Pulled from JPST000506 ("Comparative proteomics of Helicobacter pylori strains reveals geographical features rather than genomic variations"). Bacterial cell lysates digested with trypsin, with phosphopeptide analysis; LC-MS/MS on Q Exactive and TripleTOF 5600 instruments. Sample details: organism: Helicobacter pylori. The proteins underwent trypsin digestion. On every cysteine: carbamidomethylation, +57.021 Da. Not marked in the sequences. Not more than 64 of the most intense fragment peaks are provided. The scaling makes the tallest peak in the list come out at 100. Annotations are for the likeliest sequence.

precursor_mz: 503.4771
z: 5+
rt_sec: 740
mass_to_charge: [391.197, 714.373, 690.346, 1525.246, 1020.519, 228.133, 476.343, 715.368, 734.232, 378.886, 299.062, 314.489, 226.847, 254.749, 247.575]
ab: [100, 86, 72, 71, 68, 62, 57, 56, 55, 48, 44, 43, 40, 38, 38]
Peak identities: b2 228.133 | b3 391.197 | b6 690.346 | y13 2+ 714.373
Likeliest peptide: LNYVEAVALISAHIMEEARAGKK
Match probability: 0.60
Runners-up: something else (prob. 0.40)
Neutral mass: 2512.349 Da